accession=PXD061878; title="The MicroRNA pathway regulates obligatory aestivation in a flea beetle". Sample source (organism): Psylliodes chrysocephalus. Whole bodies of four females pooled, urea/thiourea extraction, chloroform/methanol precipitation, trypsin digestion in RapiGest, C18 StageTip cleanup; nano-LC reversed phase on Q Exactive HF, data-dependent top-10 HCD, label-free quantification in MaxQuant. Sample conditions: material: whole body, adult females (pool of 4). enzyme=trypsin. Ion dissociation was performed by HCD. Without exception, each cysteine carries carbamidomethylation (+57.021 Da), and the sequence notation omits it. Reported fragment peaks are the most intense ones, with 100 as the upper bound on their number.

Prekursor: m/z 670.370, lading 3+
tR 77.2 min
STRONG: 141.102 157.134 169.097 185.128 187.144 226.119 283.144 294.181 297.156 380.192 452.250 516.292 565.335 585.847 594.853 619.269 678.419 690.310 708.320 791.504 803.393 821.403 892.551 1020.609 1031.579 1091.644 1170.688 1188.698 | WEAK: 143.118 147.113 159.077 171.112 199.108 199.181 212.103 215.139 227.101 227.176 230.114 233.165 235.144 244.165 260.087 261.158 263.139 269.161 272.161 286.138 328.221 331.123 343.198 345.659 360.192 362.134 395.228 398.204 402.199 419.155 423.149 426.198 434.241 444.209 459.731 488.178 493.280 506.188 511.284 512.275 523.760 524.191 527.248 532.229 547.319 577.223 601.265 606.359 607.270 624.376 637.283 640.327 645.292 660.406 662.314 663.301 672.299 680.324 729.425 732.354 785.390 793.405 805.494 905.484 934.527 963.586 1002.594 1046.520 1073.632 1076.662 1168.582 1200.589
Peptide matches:
#1 LASGDYTLPAGATIIIGTFK: near certain
Theoretical neutral mass: 2008.0881 Da
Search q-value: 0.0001
Taxon: Psylliodes chrysocephalus
Residues whose order the peaks leave open: L1-A2, G4-D5
Explained peaks: 141.102 [internal PA-CO], 143.118 [internal IG-CO], 147.113 [y1], 157.134 [a2], 159.077 [internal AS], 169.097 [internal PA], 171.112 [internal IG], 185.128 [b2], 187.144 [internal TL-CO], 199.181 [internal II-CO], 212.103 [internal GAT-H2O], 215.139 [internal TL], 226.119 [internal PAG], 227.176 [internal II], 230.114 [internal GAT], 244.165 [a3], 260.087 [internal SGD], 272.161 [b3], 294.181 [y2], 297.156 [internal PAGA], 328.221 [internal TII], 331.123 [internal ASGD], 343.198 [internal GATI], 395.228 [y3], 398.204 [internal PAGAT], 423.149 [internal SGDY], 426.198 [b5-H2O], 434.241 [y4-H2O], 444.209 [b5], 452.250 [y4], 511.284 [internal PAGATI], 547.319 [y5-H2O], 565.335 [y5], 585.847 [y12-H2O²⁺], 594.853 [y12²⁺], 607.270 [b6], 660.406 [y6-H2O], 678.419 [y6], 680.324 [a7], 690.310 [b7-H2O], 708.320 [b7], 791.504 [y7], 793.405 [a8], 803.393 [b8-H2O], 821.403 [b8], 892.551 [y8], 963.586 [y9], 1002.594 [y10-H2O], 1020.609 [y10], 1046.520 [b11], 1073.632 [y11-H2O], 1091.644 [y11], 1170.688 [y12-H2O], 1188.698 [y12], 1200.589 [b13-H2O]